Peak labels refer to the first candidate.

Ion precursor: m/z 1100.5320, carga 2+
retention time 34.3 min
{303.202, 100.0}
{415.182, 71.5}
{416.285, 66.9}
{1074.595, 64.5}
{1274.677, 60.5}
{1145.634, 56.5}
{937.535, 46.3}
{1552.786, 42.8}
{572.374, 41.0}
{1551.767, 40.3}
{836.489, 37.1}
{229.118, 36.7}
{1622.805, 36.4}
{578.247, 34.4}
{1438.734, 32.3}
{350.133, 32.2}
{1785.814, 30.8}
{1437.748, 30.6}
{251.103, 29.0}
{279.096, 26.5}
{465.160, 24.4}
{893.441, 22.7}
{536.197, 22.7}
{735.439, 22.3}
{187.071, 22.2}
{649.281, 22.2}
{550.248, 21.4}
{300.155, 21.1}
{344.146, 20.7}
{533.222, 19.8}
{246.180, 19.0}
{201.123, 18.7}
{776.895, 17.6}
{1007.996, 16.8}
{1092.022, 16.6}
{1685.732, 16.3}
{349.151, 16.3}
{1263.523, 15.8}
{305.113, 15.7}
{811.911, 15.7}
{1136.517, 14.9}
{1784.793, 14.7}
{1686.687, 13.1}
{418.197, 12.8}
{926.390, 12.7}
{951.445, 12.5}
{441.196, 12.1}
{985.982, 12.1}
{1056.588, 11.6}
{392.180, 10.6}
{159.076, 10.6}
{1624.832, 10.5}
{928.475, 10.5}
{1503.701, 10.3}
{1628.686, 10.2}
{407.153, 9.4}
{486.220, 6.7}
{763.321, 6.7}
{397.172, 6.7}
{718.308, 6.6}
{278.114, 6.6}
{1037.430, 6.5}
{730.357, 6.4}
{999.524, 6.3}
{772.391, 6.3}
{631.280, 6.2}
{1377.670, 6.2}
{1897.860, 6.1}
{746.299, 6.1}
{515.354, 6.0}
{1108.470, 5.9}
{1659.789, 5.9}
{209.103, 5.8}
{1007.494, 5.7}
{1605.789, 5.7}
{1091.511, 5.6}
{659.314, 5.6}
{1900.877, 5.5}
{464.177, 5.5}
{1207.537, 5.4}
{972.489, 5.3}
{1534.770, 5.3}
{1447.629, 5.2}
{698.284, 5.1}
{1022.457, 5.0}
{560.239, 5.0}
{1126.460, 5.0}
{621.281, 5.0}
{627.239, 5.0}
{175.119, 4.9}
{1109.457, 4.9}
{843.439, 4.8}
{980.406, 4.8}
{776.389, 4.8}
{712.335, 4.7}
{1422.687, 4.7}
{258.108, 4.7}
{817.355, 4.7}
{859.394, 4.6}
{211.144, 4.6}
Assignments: y2 (246.180), y3 (303.202), y4 (416.285), y5 (515.354), y6 (572.374), y7 (735.439), y8 (836.489), y9 (937.535), y10 (1074.595), y11 (1145.634), y12 (1274.677), y13 (1437.748), y14 (1551.767), y14++ (776.389), y15 (1622.805), y15++ (811.911), y16++ (893.441), y17 (1900.877), y18++ (1007.494), b2 (187.071), b3 (300.155), b4 (415.182), b5 (578.247), b6 (649.281), b7 (763.321), b8 (926.390), b10 (1126.460), b11 (1263.523), b14 (1628.686), b16 (1784.793), b17 (1897.860), y10-H2O (1056.588), y14-NH3 (1534.770), y15-NH3 (1605.789), b4-H2O (397.172), b5-H2O (560.239), b6-H2O (631.280), b7-NH3 (746.299), b9-H2O (1037.430), b10-H2O (1108.470), b10-NH3 (1109.457), b13-H2O (1447.629), a2 (159.076), a5 (550.248), parent-H2O++ (1091.511), parent-NH3++ (1092.022), internal DI-CO (201.123), internal AH (209.103), internal DI (229.118), internal DY-CO (251.103), internal NY (278.114), internal DY (279.096), internal DID (344.146), internal YAN (349.151), internal DYA (350.133), internal IDY (392.180), internal NYE (407.153), internal DYAN (464.177)
Sequences that fit:
- ADIDYANYEAHTTYGVIGVK (0.99)
Mods: none | Chemical formula: C99H146N24O33 | Calculated mass: 2199.0484 Da | Precursor error: +0.5 ppm | Matched intensity: 73% | Bond coverage: 17 of 19 | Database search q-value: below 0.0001 | Measured neutral mass: 2199.049 Da | Order taken from the database: A1-D2, V19-K20

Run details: For digestion, trypsin was used. The data come from Q Exactive.